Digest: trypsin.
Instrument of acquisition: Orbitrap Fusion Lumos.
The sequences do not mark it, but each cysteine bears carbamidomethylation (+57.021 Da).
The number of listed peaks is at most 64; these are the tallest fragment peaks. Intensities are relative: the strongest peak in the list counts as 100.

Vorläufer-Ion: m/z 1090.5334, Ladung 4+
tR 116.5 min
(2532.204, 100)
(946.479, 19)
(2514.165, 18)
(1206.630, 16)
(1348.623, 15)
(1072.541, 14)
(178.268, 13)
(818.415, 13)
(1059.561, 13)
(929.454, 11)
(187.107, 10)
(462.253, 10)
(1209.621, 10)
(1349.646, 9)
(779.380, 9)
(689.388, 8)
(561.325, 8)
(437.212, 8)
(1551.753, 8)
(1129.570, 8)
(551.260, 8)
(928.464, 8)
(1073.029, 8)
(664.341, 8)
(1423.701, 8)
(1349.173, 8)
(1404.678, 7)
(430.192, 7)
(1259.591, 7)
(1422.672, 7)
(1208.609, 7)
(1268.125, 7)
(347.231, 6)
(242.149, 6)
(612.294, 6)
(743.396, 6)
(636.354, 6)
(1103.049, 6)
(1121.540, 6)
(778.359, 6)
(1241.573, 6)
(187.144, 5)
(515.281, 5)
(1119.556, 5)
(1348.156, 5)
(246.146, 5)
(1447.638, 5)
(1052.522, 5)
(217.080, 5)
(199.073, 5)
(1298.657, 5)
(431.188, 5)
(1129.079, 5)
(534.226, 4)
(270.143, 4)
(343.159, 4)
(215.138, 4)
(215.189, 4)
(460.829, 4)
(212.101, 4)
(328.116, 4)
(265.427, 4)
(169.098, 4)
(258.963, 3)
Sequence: DVNTSLLSLHQIGTIHNDANLCDYLESEFLQEQVDSIK (0.90)
Chemical formula: C188H296N50O67S
Theoretical neutral mass: 4358.1013 Da
Bonds covered: 16 of 37
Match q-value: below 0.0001
Source protein: Ferritin (g.20343, A0A1B6EVQ9)
Stretches of unproven order: D1-T4, S5-L7, S8-Q11, I12-N20, C22-D23, E26-E28, S36-K38
Ions assigned: b23 = 2532.204, y8 = 946.479, b23-H2O = 2514.165, y10 = 1206.630, b20^2+ = 1072.541, y7 = 818.415, y9 = 1059.561, y8-NH3 = 929.454, a2 = 187.107, y4 = 462.253, b11 isotope = 1209.621, y6 = 689.388, y5 = 561.325, y13 = 1551.753, b21^2+ isotope = 1129.570, y8-H2O = 928.464, b25^2+ = 1404.678, b4 = 430.192, b11 = 1208.609, y3 = 347.231, internal-QI = 242.149, b6-H2O = 612.294, b7 = 743.396, internal-TI-CO = 187.144, b24^2+ = 1348.156, internal-ES = 217.080, b21^2+ = 1129.079, internal-QVD = 343.159, internal-TI = 215.138